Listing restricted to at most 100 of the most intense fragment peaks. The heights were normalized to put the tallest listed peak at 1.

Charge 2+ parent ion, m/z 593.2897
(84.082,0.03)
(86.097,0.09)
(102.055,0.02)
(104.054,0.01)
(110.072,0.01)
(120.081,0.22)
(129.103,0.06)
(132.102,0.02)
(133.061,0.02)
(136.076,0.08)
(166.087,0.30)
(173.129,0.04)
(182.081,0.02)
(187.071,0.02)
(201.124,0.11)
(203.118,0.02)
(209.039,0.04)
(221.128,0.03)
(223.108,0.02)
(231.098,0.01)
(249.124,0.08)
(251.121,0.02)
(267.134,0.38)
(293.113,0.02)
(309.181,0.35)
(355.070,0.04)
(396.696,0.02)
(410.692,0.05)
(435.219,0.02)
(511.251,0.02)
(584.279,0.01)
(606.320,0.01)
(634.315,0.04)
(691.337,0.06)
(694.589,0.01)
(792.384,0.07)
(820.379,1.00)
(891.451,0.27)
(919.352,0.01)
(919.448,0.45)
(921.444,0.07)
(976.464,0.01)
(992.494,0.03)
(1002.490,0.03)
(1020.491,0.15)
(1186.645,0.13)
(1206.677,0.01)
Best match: FMRQAGEVTF [secure, 99%]
Modifications: none | Molecular formula: C53H80N14O15S | Mass error: +0.0 ppm | Explained intensity: 74% | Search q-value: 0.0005 | Protein: Serine/arginine-rich splicing factor 5 (SRSF5, Q13243) | Position in protein: 127-136 | Precursor neutral mass: 1184.565 Da | Residues whose order the peaks leave open: F1-R3, Q4-A5
Peak labels: y(1) 166.087, y(2) 267.134, b(3) 435.219, b(5) 634.315, b(6) 691.337, b(7) 820.379, b(7)^2 410.692, b(8) 919.448, b(9) 1020.491, y(2)-18 249.124, b(9)-18 1002.490, a(2) 251.121, a(5) 606.320, a(7) 792.384, a(8) 891.451, a(9) 992.494, internal VT-28 173.129, internal GE 187.071, internal VT 201.124, Imm-E 102.055, Imm-M 104.054, Imm-F 120.081

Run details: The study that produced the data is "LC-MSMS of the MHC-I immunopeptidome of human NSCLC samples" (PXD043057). The sample under study is from Homo sapiens. Experimental condition: material: lung tumor tissue; clinical group: non-small cell lung carcinoma; extract: MHC class I immunoprecipitation (W6/32), eluted peptides. Keep in mind that nobody digested this sample with a protease before measuring it. Acquired on orbitrap.